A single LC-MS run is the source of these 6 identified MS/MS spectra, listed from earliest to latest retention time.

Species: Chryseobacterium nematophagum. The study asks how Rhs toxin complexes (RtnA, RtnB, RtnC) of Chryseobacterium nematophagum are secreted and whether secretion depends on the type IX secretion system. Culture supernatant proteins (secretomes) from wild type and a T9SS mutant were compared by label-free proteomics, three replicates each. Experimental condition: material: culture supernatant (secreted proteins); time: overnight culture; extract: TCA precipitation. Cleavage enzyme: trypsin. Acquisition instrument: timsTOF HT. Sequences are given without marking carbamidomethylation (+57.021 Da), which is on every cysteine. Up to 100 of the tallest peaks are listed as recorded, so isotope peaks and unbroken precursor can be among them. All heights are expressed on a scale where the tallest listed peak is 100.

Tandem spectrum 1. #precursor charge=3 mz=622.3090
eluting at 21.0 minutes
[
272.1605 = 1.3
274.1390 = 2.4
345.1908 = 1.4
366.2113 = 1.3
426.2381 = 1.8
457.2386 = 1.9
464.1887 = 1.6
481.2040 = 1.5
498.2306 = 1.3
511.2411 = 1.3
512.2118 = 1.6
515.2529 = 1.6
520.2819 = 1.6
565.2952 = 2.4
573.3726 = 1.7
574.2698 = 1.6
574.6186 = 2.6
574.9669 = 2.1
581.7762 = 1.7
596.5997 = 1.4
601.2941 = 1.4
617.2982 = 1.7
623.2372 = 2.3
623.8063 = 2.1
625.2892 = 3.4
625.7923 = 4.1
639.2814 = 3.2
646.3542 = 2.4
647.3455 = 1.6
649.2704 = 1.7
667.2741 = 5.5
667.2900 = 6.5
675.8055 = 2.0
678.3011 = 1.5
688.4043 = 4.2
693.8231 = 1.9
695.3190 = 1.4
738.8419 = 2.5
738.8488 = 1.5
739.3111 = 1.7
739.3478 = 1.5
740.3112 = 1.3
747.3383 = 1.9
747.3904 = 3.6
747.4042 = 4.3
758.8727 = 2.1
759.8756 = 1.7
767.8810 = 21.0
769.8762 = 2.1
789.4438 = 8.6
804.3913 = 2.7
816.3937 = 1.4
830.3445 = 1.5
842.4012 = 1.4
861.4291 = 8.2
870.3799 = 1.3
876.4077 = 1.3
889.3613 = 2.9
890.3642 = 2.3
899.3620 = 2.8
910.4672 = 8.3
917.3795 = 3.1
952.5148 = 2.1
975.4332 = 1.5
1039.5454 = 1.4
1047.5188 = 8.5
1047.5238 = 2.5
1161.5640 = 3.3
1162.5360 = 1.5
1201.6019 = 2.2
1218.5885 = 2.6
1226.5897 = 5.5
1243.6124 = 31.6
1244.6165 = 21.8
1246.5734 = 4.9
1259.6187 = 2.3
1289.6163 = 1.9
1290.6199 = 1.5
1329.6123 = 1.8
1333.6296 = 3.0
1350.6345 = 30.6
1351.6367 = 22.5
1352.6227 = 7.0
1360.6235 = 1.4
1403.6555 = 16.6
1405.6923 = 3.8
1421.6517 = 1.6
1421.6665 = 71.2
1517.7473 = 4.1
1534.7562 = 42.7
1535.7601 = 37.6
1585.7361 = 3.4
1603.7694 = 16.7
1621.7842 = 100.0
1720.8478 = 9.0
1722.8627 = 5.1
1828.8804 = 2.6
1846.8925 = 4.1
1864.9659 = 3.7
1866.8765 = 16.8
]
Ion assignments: y6 at 646.35, y7 at 747.40, y8 at 910.47, y9 at 1047.52, y10 at 1162.54, y10^2+ at 581.78, y11^2+ at 625.29, y12 at 1350.63, y13 at 1421.67, y14 at 1534.76, y14^2+ at 767.88, y15 at 1621.78, y16 at 1720.85, y9-H2O^2+ at 515.25, y13-H2O at 1403.66, y14-NH3 at 1517.75, y14-H2O^2+ at 758.87, y15-H2O at 1603.77, b5-H2O at 426.24, b14-H2O^2+ at 693.82, int. SLA at 272.16, int. SVS at 274.14, y11^2+ 13C at 625.79, y12 13C at 1351.64, y14 13C at 1535.76
Peptide: GSVSLATSDHYTNAKGEK
Est. probability: 99%
Chemical formula: C78H125N23O30
Calculated monoisotopic mass: 1863.8963 Da
Precursor error: +4.8 ppm
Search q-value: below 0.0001
Precursor neutral mass: 1863.905 Da

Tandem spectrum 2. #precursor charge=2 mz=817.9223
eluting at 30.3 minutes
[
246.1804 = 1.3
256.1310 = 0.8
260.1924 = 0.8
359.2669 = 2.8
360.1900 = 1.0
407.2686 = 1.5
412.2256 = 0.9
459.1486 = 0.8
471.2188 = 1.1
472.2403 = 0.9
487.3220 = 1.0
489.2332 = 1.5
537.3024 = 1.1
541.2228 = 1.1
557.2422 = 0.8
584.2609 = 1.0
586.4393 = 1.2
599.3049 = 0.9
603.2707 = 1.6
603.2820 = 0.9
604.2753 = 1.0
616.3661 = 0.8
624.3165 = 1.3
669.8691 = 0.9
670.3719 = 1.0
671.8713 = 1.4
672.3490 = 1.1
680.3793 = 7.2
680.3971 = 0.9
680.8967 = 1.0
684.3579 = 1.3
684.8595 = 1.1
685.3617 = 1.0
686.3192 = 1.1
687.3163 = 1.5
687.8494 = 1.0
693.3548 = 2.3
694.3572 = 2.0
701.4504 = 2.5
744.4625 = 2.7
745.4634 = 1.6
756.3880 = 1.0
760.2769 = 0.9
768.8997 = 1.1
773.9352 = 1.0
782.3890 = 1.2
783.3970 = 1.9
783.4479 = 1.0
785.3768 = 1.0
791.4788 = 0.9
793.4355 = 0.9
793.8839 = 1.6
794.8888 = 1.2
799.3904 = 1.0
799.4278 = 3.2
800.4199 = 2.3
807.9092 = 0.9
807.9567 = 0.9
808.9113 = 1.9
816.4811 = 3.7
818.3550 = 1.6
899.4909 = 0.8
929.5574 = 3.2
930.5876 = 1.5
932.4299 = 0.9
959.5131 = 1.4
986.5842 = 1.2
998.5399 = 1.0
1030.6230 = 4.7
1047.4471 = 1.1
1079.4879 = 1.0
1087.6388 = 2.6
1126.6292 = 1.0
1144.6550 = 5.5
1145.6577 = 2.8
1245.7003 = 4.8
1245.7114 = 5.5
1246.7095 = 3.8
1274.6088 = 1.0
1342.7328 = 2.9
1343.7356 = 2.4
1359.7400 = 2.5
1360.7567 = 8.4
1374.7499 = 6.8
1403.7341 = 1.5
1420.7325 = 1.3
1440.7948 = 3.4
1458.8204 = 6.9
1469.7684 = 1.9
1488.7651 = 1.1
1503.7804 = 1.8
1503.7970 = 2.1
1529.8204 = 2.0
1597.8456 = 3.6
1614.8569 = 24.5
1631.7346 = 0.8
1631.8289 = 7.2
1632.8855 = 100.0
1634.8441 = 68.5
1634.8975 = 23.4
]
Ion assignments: y4 at 487.32, y5 at 616.37, y6 at 744.46, y8 at 986.58, y9 at 1087.64, y12 at 1374.75, y13 at 1503.80, b7-H2O at 760.28, precursor-H2O^2+ at 808.91, precursor at 1634.84, y6 13C at 745.46
Peptide: MESEATEIKEVQLK
Est. probability: 90%
Chemical formula: C69H119N17O26S
Calculated monoisotopic mass: 1633.8233 Da
Precursor error: +4.1 ppm
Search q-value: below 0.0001
Precursor neutral mass: 1633.830 Da
Probable second peptide in the scan: SSVNTNTLDDKVLVK (2+, m/z 816.94): y2 at 246.18, y3 at 359.27, b5 at 489.23, b6 at 603.27, y7 at 816.48, b9 at 932.43, y9 at 1030.62, y10 at 1144.66, y11 at 1245.71, y13 at 1458.82

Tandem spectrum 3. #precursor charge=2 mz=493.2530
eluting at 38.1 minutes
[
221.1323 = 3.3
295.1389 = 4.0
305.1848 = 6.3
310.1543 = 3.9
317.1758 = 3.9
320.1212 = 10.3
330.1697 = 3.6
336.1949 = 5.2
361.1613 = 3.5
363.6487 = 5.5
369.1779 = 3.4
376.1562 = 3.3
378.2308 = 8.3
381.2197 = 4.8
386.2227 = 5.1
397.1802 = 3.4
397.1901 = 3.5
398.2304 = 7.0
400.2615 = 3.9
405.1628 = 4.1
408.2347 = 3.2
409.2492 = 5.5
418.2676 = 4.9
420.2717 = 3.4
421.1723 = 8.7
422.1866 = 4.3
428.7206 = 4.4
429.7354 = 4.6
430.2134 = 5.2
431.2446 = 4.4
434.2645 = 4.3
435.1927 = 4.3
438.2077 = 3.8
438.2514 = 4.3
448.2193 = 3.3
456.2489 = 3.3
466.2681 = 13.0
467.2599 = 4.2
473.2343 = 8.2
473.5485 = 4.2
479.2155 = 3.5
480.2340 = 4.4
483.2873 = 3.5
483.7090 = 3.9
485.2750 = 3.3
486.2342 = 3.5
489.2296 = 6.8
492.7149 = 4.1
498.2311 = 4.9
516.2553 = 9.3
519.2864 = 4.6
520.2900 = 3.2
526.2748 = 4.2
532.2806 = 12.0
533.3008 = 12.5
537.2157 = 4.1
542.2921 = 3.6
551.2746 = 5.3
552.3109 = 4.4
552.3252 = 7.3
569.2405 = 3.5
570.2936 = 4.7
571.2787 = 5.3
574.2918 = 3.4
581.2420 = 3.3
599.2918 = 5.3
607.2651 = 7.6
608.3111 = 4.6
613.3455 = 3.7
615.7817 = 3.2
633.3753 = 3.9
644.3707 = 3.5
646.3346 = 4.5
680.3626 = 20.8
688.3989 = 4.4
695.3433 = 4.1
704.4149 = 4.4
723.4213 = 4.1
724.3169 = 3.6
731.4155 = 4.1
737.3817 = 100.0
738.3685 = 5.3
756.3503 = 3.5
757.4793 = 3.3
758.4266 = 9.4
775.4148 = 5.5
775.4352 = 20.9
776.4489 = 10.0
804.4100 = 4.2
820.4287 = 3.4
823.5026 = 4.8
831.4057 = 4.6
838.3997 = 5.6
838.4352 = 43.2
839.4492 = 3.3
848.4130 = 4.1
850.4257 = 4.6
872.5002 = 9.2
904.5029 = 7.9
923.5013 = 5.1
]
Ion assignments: y3 at 305.18, y4 at 418.27, y5 at 533.30, y6 at 680.36, y7 at 737.38, y8 at 838.44, y4-H2O at 400.26, y8-H2O at 820.43, a2 at 221.13, int. DIT at 330.17, int. TGFD at 421.17
Peptide: FTGFDITGK
Est. probability: 99%
Chemical formula: C46H68N10O14
Calculated monoisotopic mass: 984.4916 Da
Precursor error: -0.2 ppm
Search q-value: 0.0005
Precursor neutral mass: 984.491 Da

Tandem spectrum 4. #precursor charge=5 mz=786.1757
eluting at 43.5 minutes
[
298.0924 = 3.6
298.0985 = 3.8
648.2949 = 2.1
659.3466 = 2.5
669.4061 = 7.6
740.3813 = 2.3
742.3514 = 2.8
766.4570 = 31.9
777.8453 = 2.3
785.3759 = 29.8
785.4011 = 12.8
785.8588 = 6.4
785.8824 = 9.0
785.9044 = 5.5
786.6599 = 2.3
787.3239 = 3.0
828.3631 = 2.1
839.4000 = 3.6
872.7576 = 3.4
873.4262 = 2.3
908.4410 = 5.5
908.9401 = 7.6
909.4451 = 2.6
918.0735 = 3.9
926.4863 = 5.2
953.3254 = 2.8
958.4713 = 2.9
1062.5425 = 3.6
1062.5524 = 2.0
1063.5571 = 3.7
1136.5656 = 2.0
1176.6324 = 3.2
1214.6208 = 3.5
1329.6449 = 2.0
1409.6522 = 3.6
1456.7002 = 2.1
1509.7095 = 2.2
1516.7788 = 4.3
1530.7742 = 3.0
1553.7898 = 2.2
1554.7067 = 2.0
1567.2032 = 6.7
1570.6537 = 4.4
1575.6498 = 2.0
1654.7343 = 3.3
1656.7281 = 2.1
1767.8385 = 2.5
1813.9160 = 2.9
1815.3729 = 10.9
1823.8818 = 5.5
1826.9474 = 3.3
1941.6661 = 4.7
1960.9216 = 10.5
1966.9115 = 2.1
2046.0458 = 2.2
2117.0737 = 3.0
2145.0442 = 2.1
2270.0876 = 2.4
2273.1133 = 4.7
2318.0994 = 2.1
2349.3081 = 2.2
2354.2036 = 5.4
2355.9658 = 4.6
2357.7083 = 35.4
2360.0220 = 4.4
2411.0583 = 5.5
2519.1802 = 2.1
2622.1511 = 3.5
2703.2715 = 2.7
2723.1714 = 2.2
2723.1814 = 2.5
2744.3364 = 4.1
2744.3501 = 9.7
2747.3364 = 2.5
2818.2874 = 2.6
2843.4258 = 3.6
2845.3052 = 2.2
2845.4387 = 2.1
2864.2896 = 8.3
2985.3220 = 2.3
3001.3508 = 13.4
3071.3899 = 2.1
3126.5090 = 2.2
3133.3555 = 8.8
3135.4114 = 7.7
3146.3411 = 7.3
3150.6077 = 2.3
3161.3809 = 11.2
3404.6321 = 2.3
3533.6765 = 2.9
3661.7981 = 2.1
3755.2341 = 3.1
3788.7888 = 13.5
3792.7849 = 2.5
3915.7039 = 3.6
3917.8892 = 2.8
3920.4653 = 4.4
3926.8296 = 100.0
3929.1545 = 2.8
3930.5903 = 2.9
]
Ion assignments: y6 at 669.41, y7 at 766.46, y8 at 926.49, y9 at 1063.56, y10 at 1176.63, y13 at 1516.78, y15 at 1823.88, y16 at 1960.92, y18 at 2145.04, y19 at 2273.11, y22^3+ at 872.76, y23 at 2744.34, y24 at 2843.43, y31^2+ at 1815.37, b2 at 298.10, b14 at 1654.73, b17 at 1966.91, b20 at 2411.06, b22 at 2622.15, b24 at 2864.29, b25 at 3001.35, b26 at 3161.38, b8-H2O at 953.33, precursor at 3926.83
Peptide: HCPECGTELVKVEDQAIHFCPNELHCPPQVIGR
Est. probability: 90%
Chemical formula: C167H260N50O52S4
Calculated monoisotopic mass: 3925.8121 Da
Precursor error: +7.6 ppm
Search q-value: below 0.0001
Precursor neutral mass: 3925.842 Da

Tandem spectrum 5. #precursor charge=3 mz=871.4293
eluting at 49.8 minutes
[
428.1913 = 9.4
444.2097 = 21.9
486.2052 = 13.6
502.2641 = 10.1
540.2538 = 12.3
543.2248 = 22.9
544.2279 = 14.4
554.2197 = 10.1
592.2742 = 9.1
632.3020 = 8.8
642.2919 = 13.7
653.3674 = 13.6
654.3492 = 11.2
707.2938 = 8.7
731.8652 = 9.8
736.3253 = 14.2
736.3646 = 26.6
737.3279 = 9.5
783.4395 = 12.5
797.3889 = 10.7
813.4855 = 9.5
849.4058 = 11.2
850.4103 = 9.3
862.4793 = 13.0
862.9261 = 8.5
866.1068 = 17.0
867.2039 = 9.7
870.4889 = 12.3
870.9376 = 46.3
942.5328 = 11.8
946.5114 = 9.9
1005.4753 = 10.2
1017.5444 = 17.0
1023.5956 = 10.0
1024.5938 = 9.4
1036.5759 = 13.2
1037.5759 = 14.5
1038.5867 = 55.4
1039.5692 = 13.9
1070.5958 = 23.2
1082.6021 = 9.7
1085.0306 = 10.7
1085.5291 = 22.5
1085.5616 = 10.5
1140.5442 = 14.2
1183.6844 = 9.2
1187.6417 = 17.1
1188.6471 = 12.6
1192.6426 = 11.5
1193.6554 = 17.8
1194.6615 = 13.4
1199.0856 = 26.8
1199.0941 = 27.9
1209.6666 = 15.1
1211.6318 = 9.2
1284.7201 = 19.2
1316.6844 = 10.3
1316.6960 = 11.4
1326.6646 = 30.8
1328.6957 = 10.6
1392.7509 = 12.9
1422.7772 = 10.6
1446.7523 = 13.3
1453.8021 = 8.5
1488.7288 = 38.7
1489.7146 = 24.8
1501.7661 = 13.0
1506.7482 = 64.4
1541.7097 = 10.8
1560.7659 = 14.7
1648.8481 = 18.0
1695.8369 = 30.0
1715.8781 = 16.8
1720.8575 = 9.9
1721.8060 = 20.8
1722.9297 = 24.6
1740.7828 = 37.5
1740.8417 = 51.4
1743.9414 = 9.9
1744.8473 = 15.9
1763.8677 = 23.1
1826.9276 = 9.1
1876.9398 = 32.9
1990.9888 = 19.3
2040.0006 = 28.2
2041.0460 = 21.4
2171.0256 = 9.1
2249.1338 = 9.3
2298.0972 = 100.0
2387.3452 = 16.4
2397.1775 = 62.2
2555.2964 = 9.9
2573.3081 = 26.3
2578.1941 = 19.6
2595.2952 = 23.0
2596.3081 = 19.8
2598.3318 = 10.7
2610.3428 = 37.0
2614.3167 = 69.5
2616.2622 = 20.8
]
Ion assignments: y10 at 1023.60, y12 at 1209.67, y14 at 1501.77, y15 at 1648.85, y16 at 1763.87, y17 at 1876.94, y18 at 2040.00, y19^2+ at 1085.03, y20 at 2298.10, y21 at 2397.18, y21^2+ at 1199.09, b4 at 444.21, b6 at 736.33, b7 at 849.41, y12-NH3 at 1192.64, y20-H2O^2+ at 1140.54, b6 13C at 737.33, b7 13C at 850.41, y10 13C at 1024.59, y19^2+ 13C at 1085.53
Peptide: SQVEEYLDFYEGEGVQHIAVATK
Est. probability: 90%
Chemical formula: C117H174N28O40
Calculated monoisotopic mass: 2611.2442 Da
Precursor error: +8.4 ppm
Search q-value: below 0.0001
Precursor neutral mass: 2611.266 Da

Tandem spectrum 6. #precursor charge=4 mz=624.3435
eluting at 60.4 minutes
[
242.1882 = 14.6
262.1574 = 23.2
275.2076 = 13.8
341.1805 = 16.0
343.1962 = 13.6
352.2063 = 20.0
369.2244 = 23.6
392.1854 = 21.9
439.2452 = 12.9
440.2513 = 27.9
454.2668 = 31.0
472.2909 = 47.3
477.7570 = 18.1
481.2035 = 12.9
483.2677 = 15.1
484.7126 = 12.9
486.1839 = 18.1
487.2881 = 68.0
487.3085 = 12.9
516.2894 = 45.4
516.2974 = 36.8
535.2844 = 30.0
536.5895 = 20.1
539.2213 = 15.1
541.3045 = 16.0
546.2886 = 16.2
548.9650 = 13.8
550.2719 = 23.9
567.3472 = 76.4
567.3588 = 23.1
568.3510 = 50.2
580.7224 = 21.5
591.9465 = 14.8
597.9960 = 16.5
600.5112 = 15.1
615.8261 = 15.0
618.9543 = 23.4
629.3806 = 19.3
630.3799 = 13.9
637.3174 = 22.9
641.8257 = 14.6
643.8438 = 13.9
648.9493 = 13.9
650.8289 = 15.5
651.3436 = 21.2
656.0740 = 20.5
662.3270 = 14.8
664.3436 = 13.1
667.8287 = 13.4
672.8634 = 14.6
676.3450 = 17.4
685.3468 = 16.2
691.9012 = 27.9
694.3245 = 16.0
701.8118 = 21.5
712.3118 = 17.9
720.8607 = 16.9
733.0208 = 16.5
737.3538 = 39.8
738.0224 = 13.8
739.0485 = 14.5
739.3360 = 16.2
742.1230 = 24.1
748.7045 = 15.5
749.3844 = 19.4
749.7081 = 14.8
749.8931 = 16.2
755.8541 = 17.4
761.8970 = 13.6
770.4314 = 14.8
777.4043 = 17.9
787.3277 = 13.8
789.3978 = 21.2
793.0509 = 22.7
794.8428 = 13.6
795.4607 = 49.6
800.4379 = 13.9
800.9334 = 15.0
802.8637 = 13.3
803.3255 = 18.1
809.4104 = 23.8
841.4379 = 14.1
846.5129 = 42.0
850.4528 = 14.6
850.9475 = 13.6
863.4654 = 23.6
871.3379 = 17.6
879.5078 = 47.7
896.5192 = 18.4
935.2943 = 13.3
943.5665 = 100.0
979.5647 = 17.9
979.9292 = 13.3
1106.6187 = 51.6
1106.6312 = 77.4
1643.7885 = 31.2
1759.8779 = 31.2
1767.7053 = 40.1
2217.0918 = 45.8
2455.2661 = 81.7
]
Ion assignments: y2 at 275.21, y4 at 487.29, y7 at 846.51, y8 at 943.57, y8^2+ at 472.29, y9 at 1106.62, y11^2+ at 691.90, y14^2+ at 850.45, b2 at 242.19, b4 at 454.27, b5 at 567.35, b7 at 795.46, b8 at 896.52, y14-H2O^2+ at 841.44, b8-NH3^2+ at 440.25, b9-H2O at 979.56, int. PDK at 341.18, int. DYL at 392.19, b5 13C at 568.35, y14^2+ 13C at 850.95
Peptide: KIPDILDTTDYLYPFIVPDKK
Est. probability: 99%
Chemical formula: C119H184N24O34
Calculated monoisotopic mass: 2493.3407 Da
Precursor error: +1.7 ppm
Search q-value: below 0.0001
Precursor neutral mass: 2493.345 Da